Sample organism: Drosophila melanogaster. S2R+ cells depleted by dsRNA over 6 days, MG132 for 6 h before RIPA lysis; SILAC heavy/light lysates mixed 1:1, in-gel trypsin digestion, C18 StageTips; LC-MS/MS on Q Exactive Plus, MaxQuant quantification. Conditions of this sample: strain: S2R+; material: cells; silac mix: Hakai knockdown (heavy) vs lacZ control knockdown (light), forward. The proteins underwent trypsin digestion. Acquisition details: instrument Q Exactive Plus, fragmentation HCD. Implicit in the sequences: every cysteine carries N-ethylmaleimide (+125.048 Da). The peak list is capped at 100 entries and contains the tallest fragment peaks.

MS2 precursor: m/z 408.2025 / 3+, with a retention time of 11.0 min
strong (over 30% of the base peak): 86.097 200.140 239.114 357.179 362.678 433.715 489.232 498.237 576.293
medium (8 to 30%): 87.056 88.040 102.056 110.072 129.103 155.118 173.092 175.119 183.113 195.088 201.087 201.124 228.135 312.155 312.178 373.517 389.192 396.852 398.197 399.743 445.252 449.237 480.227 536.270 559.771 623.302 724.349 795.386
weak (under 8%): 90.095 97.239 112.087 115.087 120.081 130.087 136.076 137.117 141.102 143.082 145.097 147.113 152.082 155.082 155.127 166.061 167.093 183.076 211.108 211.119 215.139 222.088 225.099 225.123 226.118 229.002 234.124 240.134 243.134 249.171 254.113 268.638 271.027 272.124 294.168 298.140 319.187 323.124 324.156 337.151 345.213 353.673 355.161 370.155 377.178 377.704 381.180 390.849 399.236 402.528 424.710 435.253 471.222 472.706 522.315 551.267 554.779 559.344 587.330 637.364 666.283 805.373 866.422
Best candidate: NLQ[+0.9840]AATSSHHR (99%)
Modified residues: deamidation on Q3; Calculated mass: 1221.5850 Da; Precursor mass error: +0.5 ppm; Bonds covered: 10 of 10; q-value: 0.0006; Observed mass: 1221.586 Da; Order taken from the database: none
Assigned peaks: imm(L/I) (86.097), a1 (87.056), imm(H) (110.072), imm(R-NH3) (112.087), internal-AA-CO (115.087), internal-AA (143.082), internal-AT-CO (145.097), internal-AT-H2O (155.082), internal-AT (173.092), y1 (175.119), a2 (200.140), internal-Q[+0.9840]A (201.087), b2-NH3 (211.108), internal-LQ[+0.9840]-CO (215.139), internal-SH (225.099), y3^2 (225.123), b2 (228.135), internal-LQ[+0.9840] (243.134), y4^2 (268.638), internal-Q[+0.9840]AA (272.124), y2-H2O (294.168), y5^2 (312.155), y2 (312.178), y6-H2O^2 (353.673), b3 (357.179), y6^2 (362.678), y7-H2O^2 (389.192), y7^2 (398.197), precursor-NH3^3 (402.528), y8-H2O^2 (424.710), y8^2 (433.715), y3 (449.237), y9-H2O^2 (489.232), y9^2 (498.237), y4 (536.270), y10^2 (554.779), y5 (623.302), y6 (724.349), y7 (795.386), y8 (866.422)